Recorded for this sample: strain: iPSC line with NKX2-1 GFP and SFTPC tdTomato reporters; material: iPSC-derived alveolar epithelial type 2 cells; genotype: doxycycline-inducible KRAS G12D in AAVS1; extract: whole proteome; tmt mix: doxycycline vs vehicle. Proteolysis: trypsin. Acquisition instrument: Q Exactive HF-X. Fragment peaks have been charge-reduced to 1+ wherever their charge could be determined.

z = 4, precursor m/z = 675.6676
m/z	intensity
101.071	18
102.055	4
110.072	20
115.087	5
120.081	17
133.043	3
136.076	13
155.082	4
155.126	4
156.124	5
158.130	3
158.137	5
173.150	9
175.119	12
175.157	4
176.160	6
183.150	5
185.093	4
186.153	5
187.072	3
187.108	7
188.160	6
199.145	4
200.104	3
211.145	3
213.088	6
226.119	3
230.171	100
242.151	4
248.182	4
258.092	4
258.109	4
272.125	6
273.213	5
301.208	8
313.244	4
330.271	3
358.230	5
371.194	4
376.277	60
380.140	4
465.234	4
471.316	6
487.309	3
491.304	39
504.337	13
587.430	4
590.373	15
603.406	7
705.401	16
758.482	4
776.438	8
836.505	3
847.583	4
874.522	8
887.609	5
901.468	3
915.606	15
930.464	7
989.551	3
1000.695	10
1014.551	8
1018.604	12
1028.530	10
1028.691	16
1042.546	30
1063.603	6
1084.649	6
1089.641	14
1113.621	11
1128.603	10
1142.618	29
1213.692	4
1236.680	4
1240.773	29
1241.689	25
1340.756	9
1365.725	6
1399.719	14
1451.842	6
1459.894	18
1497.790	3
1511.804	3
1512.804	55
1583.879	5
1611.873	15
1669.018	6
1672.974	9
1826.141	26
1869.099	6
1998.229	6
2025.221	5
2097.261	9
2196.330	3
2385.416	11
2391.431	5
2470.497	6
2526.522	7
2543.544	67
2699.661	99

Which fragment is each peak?
| m/z | ion |
|---|---|
| 376.277 | y1 +K[+229.1629] |
| 504.337 | y2 +Q |
| 603.406 | y3 +V |
| 874.522 | y6 +AEA |
| 989.551 | y7 +D |
| 1459.894 | y9 +LK[+229.1629] |
| 301.208 | b1 +[+229.1629]-A |
| 358.230 | b2 +G |
| 471.316 | b3 +L |
| 915.606 | b5 +SK[+229.1629] |
| 1028.691 | b6 +L |
| 1240.773 | b8 +PD |
| 1826.141 | b11 +LK[+229.1629]D |
| 2097.261 | b14 +AEA |
| 2196.330 | b15 +V |
| 273.213 | a1 |
| 887.609 | a5 |
| 1000.695 | a6 |
| 2699.661 | precursor |
| 272.125 | internal AEA |
| 371.194 | internal AEAV |
| 101.071 | imm. Q |
| 102.055 | imm. E |
| 230.171 | whole tag |

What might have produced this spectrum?
[+229.1629]-AGLSK[+229.1629]LPDLK[+229.1629]DAEAVQK[+229.1629]
Match confidence: secure